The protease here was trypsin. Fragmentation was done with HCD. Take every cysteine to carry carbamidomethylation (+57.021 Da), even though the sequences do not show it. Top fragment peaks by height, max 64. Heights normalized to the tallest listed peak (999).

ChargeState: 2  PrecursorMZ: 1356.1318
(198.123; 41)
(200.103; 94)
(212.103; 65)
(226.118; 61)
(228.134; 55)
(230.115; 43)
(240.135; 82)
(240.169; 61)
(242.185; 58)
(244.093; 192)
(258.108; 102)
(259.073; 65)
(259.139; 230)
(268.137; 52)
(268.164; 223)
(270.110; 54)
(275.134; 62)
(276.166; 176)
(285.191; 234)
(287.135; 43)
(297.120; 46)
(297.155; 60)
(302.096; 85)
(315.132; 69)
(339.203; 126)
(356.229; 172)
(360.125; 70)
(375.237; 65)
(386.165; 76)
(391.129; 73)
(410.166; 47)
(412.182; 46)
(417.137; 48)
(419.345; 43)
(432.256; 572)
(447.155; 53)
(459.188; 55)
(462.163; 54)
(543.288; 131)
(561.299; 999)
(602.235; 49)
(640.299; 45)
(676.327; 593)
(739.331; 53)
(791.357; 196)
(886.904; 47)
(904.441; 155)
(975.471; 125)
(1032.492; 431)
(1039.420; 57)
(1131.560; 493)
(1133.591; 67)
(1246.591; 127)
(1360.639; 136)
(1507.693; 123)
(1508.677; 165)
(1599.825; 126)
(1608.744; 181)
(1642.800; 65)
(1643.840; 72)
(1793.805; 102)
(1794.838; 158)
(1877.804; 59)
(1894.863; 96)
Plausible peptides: {"LK(carb)AADQM(ox)TGQTFNDVGALDDEGVTR": "80%", "(carb)-LKAADQM(ox)TGQTFNDVGALDDEGVTR": "10%"}
The doubt is over which residue is modified.
Labelled peaks, taking the likeliest candidate:
276.166 → y2 +TR
375.237 → y3 +V
432.256 → y4 +G
561.299 → y5 +E
676.327 → y6 +D
791.357 → y7 +D
904.441 → y8 +L
1032.492 → y10 +GA
1131.560 → y11 +V
1246.591 → y12 +D
1360.639 → y13 +N
1507.693 → y14 +F
1608.744 → y15 +T
1793.805 → y17 +GQ
1894.863 → y18 +T
285.191 → b2 +LK(carb)
356.229 → b3 +A
975.471 → b9
259.139 → y2-NH3
543.288 → y5-H2O
268.164 → b2-NH3
339.203 → b3-NH3
212.103 → int(QT-H2O)
228.134 → int(VGA)
230.115 → int(QT)
244.093 → int(DQ)
258.108 → int(AAD)
287.135 → int(TGQ)
302.096 → int(DEG)
315.132 → int(ADQ)
386.165 → int(AADQ)
391.129 → int(DQM(ox))
462.163 → int(ADQM(ox))